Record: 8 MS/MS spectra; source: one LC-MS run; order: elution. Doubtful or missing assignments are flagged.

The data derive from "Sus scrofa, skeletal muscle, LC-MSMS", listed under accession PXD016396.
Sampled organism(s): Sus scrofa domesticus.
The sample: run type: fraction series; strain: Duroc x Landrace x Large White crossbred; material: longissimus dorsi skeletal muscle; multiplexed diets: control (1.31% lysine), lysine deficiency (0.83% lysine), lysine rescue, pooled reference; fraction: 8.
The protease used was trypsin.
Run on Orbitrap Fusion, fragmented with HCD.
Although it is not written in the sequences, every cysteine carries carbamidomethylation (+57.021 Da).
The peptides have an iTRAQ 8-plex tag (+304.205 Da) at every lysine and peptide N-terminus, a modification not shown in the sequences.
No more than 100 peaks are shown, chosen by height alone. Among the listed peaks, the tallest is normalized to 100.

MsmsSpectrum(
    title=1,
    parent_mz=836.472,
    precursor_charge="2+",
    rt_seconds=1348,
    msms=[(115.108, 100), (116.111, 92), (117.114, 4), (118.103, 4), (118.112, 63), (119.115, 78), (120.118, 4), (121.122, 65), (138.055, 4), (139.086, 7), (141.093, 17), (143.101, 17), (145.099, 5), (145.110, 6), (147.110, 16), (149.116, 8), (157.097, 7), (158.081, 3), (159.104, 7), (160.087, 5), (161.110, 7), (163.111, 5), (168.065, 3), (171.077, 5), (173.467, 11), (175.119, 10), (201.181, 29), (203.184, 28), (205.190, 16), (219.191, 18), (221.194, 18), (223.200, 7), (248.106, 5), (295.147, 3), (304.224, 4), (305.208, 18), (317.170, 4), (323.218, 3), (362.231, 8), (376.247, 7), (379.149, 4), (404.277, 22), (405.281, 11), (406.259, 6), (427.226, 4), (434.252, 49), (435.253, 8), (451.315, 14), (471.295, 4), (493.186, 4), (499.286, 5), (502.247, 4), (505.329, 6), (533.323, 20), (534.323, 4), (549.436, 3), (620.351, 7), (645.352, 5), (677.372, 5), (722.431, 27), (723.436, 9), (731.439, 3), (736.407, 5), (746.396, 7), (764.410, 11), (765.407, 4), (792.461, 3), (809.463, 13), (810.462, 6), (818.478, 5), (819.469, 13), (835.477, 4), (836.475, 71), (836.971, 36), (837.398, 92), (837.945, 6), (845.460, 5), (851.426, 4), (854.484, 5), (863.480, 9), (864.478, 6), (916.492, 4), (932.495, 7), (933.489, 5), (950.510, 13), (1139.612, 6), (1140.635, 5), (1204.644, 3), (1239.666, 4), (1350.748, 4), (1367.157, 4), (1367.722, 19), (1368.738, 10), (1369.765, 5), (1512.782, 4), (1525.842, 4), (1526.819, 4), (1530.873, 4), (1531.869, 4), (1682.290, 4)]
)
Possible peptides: {"EVSGSVSP(ox)GTK": "70%"}
Peak assignments:
m/z 115.108: tag reporter
m/z 116.111: tag reporter
m/z 117.114: tag reporter
m/z 118.103: tag reporter
m/z 118.112: tag reporter
m/z 119.115: tag reporter
m/z 120.118: tag reporter
m/z 121.122: tag reporter
m/z 305.208: intact tag
m/z 406.259: a1+
m/z 434.252: b1+
m/z 435.253: b1+ 13C
m/z 451.315: y1+
m/z 505.329: a2+
m/z 533.323: b2+
m/z 534.323: b2+ 13C
m/z 620.351: b3+
m/z 677.372: b4+
m/z 722.431: y4+
m/z 723.436: y4+ 13C
m/z 736.407: a5+
m/z 746.396: b5-H2O+
m/z 764.410: b5+
m/z 765.407: b5+ 13C
m/z 809.463: y5+
m/z 810.462: y5+ 13C
m/z 835.477: a6+
m/z 845.460: b6-H2O+
m/z 863.480: b6+
m/z 864.478: b6+ 13C
m/z 932.495: b7-H2O+
m/z 950.510: b7+
m/z 1139.612: y9+

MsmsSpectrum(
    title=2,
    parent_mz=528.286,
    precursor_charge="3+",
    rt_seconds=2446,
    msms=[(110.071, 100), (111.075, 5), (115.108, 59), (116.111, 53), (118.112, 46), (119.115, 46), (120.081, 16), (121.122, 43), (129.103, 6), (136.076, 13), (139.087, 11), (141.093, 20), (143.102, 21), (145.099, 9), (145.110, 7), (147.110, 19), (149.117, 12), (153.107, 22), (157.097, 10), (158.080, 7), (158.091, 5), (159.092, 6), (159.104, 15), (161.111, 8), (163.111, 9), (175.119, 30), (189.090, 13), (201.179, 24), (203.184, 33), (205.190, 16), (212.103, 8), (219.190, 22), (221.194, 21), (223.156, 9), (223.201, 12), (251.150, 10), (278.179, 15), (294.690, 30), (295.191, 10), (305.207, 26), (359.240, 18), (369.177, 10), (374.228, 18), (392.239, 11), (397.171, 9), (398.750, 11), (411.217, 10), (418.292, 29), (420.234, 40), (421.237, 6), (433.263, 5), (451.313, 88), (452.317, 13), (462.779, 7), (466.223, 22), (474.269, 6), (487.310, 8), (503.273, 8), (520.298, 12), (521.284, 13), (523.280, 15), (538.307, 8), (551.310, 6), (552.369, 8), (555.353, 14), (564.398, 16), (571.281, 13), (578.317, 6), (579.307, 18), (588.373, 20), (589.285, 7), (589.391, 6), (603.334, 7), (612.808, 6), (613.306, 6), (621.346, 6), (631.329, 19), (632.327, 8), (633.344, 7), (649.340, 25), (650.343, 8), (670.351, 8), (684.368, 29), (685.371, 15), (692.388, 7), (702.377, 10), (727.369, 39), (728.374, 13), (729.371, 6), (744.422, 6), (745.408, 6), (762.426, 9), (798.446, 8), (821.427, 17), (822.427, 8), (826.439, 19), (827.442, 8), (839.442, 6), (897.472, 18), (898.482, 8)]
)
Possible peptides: no confident match

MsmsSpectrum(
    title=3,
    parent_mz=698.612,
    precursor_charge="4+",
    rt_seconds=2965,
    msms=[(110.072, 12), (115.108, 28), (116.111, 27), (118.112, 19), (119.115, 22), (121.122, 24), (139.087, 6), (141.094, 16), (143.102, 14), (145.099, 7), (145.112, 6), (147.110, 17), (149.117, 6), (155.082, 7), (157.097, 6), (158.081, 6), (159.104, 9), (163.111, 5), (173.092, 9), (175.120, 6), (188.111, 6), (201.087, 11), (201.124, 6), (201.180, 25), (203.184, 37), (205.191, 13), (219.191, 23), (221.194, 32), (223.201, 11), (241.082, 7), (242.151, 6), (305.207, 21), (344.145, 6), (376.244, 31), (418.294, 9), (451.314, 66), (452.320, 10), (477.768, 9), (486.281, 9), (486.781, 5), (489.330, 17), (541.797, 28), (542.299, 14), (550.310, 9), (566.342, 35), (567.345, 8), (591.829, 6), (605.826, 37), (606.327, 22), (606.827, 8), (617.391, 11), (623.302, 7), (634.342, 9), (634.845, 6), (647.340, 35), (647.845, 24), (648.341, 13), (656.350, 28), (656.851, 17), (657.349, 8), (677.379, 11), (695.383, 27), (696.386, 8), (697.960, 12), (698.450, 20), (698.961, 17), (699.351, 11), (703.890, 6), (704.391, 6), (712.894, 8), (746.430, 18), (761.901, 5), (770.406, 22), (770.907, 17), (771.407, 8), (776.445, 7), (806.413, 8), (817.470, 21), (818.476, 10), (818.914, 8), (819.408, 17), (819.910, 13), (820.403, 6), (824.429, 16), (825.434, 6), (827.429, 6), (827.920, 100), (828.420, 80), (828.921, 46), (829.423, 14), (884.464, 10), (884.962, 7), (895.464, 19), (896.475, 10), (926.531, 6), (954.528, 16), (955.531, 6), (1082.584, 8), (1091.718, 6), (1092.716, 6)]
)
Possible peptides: {"ALQEAHQQTLDDLQAEEDK isolated at M+1": "98%"}
PTMs: only the fixed ones; Theoretical neutral mass: 2789.4293 Da; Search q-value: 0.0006
Peak assignments:
m/z 110.072: imm(H)
m/z 115.108: tag reporter
m/z 116.111: tag reporter
m/z 118.112: tag reporter
m/z 119.115: tag reporter
m/z 121.122: tag reporter
m/z 173.092: internal EA-CO
m/z 201.087: internal EA
m/z 242.151: internal LQ
m/z 344.145: internal LDD
m/z 376.244: b1+
m/z 451.314: y1+
m/z 452.320: y1+ 13C
m/z 477.768: b6++
m/z 489.330: b2+
m/z 541.797: b7++
m/z 542.299: b7++ 13C
m/z 566.342: y2+
m/z 567.345: y2+ 13C
m/z 605.826: b8++
m/z 606.327: b8++ 13C
m/z 606.827: b8++ 13C2
m/z 617.391: b3+
m/z 647.340: b9-H2O++
m/z 647.845: b9-H2O++ 13C
m/z 648.341: b9-H2O++ 13C2
m/z 656.350: b9++
m/z 656.851: b9++ 13C
m/z 657.349: b9++ 13C2
m/z 677.379: y3-H2O+
m/z 695.383: y3+
m/z 696.386: y3+ 13C
m/z 703.890: b10-H2O++
m/z 704.391: b10-H2O++ 13C
m/z 712.894: b10++
m/z 746.430: b4+
m/z 770.406: b11++
m/z 770.907: b11++ 13C
m/z 771.407: b11++ 13C2
m/z 806.413: y4-H2O+
m/z 817.470: b5+
m/z 818.476: b5+ 13C
m/z 818.914: b12-H2O++
m/z 819.408: b12-NH3++
m/z 819.910: b12-NH3++ 13C
m/z 824.429: y4+
m/z 825.434: y4+ 13C
m/z 827.920: b12++
m/z 828.420: b12++ 13C
m/z 828.921: b12++ 13C2
m/z 829.423: b12++ 13C3
m/z 884.464: b13++
m/z 884.962: b13++ 13C
m/z 895.464: y5+
m/z 896.475: y5+ 13C
m/z 926.531: a6+
m/z 954.528: b6+
m/z 955.531: b6+ 13C
m/z 1082.584: b7+

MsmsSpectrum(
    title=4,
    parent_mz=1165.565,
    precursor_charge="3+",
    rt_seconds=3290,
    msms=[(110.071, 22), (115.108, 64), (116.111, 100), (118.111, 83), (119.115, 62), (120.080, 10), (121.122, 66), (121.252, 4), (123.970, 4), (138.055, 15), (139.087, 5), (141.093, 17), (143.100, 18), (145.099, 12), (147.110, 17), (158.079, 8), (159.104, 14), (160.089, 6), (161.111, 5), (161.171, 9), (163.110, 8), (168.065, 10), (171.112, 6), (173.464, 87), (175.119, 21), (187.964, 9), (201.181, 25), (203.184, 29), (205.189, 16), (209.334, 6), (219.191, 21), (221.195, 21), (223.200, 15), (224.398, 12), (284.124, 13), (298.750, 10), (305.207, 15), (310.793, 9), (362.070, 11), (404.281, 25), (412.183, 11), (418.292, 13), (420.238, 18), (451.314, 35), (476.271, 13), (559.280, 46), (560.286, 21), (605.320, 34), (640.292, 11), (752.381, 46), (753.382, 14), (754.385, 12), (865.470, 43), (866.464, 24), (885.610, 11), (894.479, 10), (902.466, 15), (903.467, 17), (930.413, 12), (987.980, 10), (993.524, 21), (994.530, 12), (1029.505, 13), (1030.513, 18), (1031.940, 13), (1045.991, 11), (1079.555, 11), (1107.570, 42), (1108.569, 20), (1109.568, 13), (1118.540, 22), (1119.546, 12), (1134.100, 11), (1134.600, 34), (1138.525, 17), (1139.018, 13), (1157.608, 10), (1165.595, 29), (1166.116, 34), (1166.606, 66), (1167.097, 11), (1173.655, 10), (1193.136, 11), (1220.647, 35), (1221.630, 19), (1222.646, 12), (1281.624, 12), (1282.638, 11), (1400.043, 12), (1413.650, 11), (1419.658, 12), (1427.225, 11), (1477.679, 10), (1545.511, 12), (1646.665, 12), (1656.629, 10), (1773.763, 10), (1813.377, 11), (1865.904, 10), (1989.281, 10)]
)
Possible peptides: {"GNEFLQNIPGEQVSEEHYTDEQGNVVTR isolated at M+1": "90%"}
PTMs: only the fixed ones; Theoretical neutral mass: 3492.6700 Da; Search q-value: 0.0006
Peak assignments:
m/z 110.071: imm(H)
m/z 115.108: tag reporter
m/z 116.111: tag reporter
m/z 118.111: tag reporter
m/z 119.115: tag reporter
m/z 121.122: tag reporter
m/z 175.119: y1+
m/z 284.124: internal PGE
m/z 412.183: internal PGEQ
m/z 476.271: b2+
m/z 605.320: b3+
m/z 752.381: b4+
m/z 753.382: b4+ 13C
m/z 754.385: b4+ 13C2
m/z 865.470: b5+
m/z 902.466: y8+
m/z 903.467: y8+ 13C
m/z 993.524: b6+
m/z 994.530: b6+ 13C
m/z 1107.570: b7+
m/z 1108.569: b7+ 13C
m/z 1109.568: b7+ 13C2
m/z 1118.540: y10+
m/z 1119.546: y10+ 13C
m/z 1220.647: b8+
m/z 1281.624: y11+
m/z 1282.638: y11+ 13C

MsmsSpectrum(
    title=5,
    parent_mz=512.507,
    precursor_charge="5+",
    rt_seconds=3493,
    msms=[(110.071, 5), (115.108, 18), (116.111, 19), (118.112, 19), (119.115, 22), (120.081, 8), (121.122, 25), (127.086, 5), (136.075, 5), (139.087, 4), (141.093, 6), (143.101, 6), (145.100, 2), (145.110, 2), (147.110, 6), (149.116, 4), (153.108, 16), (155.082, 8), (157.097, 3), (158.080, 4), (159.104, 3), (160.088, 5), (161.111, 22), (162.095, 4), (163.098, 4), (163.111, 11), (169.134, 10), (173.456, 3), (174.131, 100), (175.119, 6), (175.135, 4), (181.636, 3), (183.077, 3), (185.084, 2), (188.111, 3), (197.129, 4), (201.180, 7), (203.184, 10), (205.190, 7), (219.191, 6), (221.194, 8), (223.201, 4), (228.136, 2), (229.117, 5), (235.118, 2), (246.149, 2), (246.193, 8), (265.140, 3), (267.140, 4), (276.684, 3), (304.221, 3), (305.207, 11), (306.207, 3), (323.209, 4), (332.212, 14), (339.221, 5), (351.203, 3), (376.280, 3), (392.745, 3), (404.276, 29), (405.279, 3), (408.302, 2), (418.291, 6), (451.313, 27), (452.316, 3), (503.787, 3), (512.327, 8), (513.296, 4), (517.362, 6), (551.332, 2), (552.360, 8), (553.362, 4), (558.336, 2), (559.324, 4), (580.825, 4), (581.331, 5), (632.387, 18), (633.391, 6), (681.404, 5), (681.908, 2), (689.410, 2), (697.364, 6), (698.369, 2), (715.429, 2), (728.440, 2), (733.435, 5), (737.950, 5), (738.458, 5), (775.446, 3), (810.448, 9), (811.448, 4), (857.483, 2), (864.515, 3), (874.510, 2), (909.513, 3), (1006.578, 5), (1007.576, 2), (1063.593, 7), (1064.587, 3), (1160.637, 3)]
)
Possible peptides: {"VLDTPGPVLNLRPTDITK isolated at M+1": "99%"}
PTMs: only the fixed ones; Theoretical neutral mass: 2556.5100 Da; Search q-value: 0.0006
Peak assignments:
m/z 115.108: tag reporter
m/z 116.111: tag reporter
m/z 118.112: tag reporter
m/z 119.115: tag reporter
m/z 121.122: tag reporter
m/z 276.684: y2++
m/z 376.280: a1+
m/z 404.276: b1+
m/z 405.279: b1+ 13C
m/z 451.313: y1+
m/z 452.316: y1+ 13C
m/z 517.362: b2+
m/z 552.360: y2+
m/z 553.362: y2+ 13C
m/z 559.324: y7-NH3++
m/z 632.387: b3+
m/z 633.391: b3+ 13C
m/z 681.404: y9++
m/z 681.908: y9++ 13C
m/z 715.429: b4-H2O+
m/z 733.435: b4+
m/z 737.950: y10++
m/z 738.458: y10++ 13C
m/z 864.515: y13++

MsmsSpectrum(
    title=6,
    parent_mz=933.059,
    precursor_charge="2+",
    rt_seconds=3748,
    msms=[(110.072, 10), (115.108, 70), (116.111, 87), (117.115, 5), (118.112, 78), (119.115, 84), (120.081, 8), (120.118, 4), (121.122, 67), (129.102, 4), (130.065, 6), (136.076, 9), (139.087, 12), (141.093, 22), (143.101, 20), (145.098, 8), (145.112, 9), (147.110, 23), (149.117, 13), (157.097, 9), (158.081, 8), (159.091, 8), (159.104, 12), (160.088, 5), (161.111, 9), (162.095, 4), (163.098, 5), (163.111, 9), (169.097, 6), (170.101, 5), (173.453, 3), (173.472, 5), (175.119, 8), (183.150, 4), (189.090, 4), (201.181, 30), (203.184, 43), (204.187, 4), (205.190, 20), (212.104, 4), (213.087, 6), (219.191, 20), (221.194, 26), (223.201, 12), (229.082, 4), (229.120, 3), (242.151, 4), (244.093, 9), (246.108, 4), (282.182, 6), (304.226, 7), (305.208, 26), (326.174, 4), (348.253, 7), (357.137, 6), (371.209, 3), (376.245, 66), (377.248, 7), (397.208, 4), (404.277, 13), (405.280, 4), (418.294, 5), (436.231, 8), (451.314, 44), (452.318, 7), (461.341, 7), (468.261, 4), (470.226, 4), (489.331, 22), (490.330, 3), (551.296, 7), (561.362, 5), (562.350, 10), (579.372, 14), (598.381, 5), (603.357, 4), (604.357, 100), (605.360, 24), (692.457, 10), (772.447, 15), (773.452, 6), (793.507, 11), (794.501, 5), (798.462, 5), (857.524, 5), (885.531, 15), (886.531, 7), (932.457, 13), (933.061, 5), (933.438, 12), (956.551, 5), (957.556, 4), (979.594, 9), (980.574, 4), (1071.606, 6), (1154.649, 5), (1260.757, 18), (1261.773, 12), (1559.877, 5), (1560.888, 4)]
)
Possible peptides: {"ALDPALWTIQK isolated at M+1": "99%"}
PTMs: only the fixed ones; Theoretical neutral mass: 1863.1079 Da; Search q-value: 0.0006
Peak assignments:
m/z 115.108: tag reporter
m/z 116.111: tag reporter
m/z 117.115: tag reporter
m/z 118.112: tag reporter
m/z 119.115: tag reporter
m/z 120.118: tag reporter
m/z 121.122: tag reporter
m/z 159.091: imm(W)
m/z 282.182: internal PAL
m/z 348.253: a1+
m/z 376.245: b1+
m/z 377.248: b1+ 13C
m/z 397.208: internal LDPA
m/z 451.314: y1+
m/z 452.318: y1+ 13C
m/z 461.341: a2+
m/z 468.261: internal PALW
m/z 489.331: b2+
m/z 490.330: b2+ 13C
m/z 561.362: y2-H2O+
m/z 562.350: y2-NH3+
m/z 579.372: y2+
m/z 604.357: b3+
m/z 605.360: b3+ 13C
m/z 692.457: y3+
m/z 772.447: b5+
m/z 773.452: b5+ 13C
m/z 793.507: y4+
m/z 885.531: b6+
m/z 886.531: b6+ 13C
m/z 979.594: y5+
m/z 1071.606: b7+
m/z 1154.649: b8-H2O+
m/z 1260.757: y8+

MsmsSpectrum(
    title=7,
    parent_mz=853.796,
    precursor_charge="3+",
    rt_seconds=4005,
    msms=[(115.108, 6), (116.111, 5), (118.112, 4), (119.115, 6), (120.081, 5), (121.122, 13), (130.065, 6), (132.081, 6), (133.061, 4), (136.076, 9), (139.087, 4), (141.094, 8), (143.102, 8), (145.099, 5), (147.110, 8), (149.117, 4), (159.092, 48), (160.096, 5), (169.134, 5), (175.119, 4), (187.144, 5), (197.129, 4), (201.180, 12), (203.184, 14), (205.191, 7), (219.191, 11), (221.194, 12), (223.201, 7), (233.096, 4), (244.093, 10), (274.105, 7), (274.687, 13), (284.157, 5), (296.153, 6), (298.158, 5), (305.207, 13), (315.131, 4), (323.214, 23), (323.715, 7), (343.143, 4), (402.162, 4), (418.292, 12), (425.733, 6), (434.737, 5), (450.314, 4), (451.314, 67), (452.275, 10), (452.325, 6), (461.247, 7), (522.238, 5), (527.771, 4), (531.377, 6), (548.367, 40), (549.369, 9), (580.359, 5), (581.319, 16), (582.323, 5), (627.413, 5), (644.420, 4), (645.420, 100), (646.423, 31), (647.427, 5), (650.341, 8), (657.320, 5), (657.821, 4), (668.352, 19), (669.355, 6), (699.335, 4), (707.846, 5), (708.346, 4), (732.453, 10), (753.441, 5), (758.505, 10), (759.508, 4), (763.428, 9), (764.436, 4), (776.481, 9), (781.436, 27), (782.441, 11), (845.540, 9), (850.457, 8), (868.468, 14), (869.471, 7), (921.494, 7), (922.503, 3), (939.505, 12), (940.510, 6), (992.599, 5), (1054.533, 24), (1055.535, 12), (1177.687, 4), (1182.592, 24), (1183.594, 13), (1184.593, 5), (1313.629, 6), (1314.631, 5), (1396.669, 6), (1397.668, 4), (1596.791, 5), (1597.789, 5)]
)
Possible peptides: {"FESISADQMTLSWLPPK isolated at M+1": "99%"}
PTMs: only the fixed ones; Theoretical neutral mass: 2557.3712 Da; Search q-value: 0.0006
Peak assignments:
m/z 115.108: tag reporter
m/z 116.111: tag reporter
m/z 118.112: tag reporter
m/z 119.115: tag reporter
m/z 121.122: tag reporter
m/z 159.092: imm(W)
m/z 160.096: imm(W) 13C
m/z 233.096: internal MT
m/z 244.093: internal DQ
m/z 274.687: y2++
m/z 315.131: internal ADQ
m/z 323.214: y3++
m/z 323.715: y3++ 13C
m/z 402.162: internal SADQ
m/z 451.314: y1+
m/z 452.275: b1+
m/z 548.367: y2+
m/z 549.369: y2+ 13C
m/z 581.319: b2+
m/z 582.323: b2+ 13C
m/z 627.413: y3-H2O+
m/z 645.420: y3+
m/z 646.423: y3+ 13C
m/z 647.427: y3+ 13C2
m/z 650.341: b3-H2O+
m/z 668.352: b3+
m/z 669.355: b3+ 13C
m/z 753.441: a4+
m/z 758.505: y4+
m/z 759.508: y4+ 13C
m/z 763.428: b4-H2O+
m/z 764.436: b4-H2O+ 13C
m/z 781.436: b4+
m/z 782.441: b4+ 13C
m/z 850.457: b5-H2O+
m/z 868.468: b5+
m/z 869.471: b5+ 13C
m/z 921.494: b6-H2O+
m/z 922.503: b6-H2O+ 13C
m/z 939.505: b6+
m/z 940.510: b6+ 13C
m/z 1054.533: b7+
m/z 1055.535: b7+ 13C
m/z 1182.592: b8+
m/z 1183.594: b8+ 13C
m/z 1184.593: b8+ 13C2
m/z 1313.629: b9+
m/z 1314.631: b9+ 13C
m/z 1396.669: b10-H2O+
m/z 1397.668: b10-H2O+ 13C
m/z 1596.791: b12-H2O+
m/z 1597.789: b12-H2O+ 13C

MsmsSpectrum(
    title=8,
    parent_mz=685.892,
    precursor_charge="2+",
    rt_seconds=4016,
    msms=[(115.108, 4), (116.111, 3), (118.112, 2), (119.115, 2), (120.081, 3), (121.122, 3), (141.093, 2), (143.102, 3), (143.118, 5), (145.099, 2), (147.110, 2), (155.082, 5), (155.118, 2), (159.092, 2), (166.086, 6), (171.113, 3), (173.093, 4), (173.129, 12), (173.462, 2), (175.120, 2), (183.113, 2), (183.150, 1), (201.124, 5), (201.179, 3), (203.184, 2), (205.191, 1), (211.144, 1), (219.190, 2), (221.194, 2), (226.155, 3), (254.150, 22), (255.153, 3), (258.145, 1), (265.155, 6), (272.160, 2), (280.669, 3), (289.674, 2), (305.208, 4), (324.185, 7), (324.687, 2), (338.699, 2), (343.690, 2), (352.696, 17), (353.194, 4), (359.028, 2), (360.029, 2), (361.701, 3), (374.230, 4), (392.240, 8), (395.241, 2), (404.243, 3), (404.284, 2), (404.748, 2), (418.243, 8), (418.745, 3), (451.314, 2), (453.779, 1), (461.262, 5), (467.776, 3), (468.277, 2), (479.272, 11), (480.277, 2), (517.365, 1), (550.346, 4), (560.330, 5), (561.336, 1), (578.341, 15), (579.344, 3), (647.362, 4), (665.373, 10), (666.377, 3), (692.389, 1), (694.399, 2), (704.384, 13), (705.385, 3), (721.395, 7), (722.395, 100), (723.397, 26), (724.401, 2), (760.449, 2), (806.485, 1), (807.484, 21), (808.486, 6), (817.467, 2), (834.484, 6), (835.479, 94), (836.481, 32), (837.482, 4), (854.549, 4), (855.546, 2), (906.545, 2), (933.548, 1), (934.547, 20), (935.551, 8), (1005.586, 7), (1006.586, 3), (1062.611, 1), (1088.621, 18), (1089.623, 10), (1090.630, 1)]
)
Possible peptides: {"SSVSGIVATVF": "99%"}
PTMs: only the fixed ones; Theoretical neutral mass: 1369.7760 Da; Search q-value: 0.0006; Peptide ends: one end was not made by the enzyme
Peak assignments:
m/z 115.108: tag reporter
m/z 116.111: tag reporter
m/z 118.112: tag reporter
m/z 119.115: tag reporter
m/z 121.122: tag reporter
m/z 143.118: internal GI-CO
m/z 155.082: internal AT-H2O
m/z 166.086: y1+
m/z 171.113: internal GI
m/z 173.093: internal AT
m/z 173.129: internal TV-CO
m/z 183.113: internal TV-H2O
m/z 201.124: internal TV
m/z 254.150: internal VAT-H2O
m/z 255.153: internal VAT-H2O 13C
m/z 258.145: internal SGI
m/z 265.155: y2+
m/z 272.160: internal VAT
m/z 392.240: b1+
m/z 461.262: b2-H2O+
m/z 479.272: b2+
m/z 480.277: b2+ 13C
m/z 550.346: a3+
m/z 560.330: b3-H2O+
m/z 561.336: b3-H2O+ 13C
m/z 578.341: b3+
m/z 579.344: b3+ 13C
m/z 647.362: b4-H2O+
m/z 665.373: b4+
m/z 666.377: b4+ 13C
m/z 694.399: a5+
m/z 704.384: b5-H2O+
m/z 705.385: b5-H2O+ 13C
m/z 722.395: b5+
m/z 723.397: b5+ 13C
m/z 724.401: b5+ 13C2
m/z 807.484: a6+
m/z 808.486: a6+ 13C
m/z 817.467: b6-H2O+
m/z 835.479: b6+
m/z 836.481: b6+ 13C
m/z 837.482: b6+ 13C2
m/z 934.547: b7+
m/z 935.551: b7+ 13C
m/z 1005.586: b8+
m/z 1006.586: b8+ 13C
m/z 1088.621: b9-H2O+
m/z 1089.623: b9-H2O+ 13C
m/z 1090.630: b9-H2O+ 13C2